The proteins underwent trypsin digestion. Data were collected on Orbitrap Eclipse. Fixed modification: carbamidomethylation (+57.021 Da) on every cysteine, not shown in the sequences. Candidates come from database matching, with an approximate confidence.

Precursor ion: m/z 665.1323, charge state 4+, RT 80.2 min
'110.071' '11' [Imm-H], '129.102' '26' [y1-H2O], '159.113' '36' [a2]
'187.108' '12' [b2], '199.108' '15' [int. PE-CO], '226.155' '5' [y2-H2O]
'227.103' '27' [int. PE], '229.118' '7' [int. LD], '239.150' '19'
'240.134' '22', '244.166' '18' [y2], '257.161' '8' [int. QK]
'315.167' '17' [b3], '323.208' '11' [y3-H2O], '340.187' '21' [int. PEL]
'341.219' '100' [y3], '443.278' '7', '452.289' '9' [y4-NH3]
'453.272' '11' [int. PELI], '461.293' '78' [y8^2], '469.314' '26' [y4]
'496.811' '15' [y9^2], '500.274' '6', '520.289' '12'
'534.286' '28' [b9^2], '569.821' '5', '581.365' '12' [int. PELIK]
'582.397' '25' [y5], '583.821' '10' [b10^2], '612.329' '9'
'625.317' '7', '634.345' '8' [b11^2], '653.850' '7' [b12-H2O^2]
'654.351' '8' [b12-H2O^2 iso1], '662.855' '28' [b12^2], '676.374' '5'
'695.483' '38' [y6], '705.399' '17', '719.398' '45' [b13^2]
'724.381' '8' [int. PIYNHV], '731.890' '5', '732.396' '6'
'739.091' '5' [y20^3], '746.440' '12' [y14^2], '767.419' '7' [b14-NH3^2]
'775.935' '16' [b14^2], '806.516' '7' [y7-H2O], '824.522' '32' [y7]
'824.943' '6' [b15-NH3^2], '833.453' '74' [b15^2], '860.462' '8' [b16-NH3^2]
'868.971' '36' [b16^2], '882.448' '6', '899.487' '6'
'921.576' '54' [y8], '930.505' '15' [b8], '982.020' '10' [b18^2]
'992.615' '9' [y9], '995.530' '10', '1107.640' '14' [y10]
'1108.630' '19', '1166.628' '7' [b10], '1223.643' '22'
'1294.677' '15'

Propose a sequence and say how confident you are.
SVQKPIYNHVTGLLDAPELIKPPK
Confidence: 99%
Alternatives: none in contention

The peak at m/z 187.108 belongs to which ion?
The peak at m/z 187.108 is the ion b2, which here means the first 2 residues (SV), charge 1+.